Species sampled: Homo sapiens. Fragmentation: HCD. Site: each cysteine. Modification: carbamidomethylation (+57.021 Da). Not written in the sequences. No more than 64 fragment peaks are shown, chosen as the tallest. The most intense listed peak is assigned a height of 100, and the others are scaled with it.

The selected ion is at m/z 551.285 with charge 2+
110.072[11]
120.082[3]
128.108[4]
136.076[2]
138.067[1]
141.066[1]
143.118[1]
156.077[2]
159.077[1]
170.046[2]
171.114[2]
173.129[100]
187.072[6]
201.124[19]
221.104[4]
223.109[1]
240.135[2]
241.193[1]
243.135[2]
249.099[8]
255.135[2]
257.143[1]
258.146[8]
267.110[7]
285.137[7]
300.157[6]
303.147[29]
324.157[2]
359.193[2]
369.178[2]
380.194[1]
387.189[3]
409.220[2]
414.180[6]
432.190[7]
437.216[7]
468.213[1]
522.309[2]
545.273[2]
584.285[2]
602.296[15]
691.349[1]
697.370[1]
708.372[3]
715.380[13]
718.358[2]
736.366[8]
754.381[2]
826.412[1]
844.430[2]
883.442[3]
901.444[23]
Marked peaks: 303.147 y2 +HF, 432.190 y3 +E, 545.273 y4 +L, 602.296 y5 +G, 715.380 y6 +L, 844.430 y7 +E, 901.444 y8 +G, 201.124 b2 +SL, 258.146 b3 +G, 387.189 b4 +E, 285.137 y2-H2O, 414.180 y3-H2O, 584.285 y5-H2O, 697.370 y6-H2O, 826.412 y7-H2O, 883.442 y8-H2O, 240.135 b3-H2O, 369.178 b4-H2O, 173.129 a2, 359.193 a4, 143.118 internal LG-CO, 159.077 internal GE-CO, 171.114 internal LG, 187.072 internal GE, 243.135 internal EL, 249.099 internal EH-H2O, 267.110 internal EH, 300.157 internal LGE, 380.194 internal LEH, 437.216 internal GLEH, 110.072 imm(H), 120.082 imm(F)
Proposed sequence: SLGELGLEHF 0.99
Modified residues: none
Bond coverage: 7 of 9
Protein match: Opioid growth factor receptor (OGFR, Q9NZT2)
Position in protein: 219-228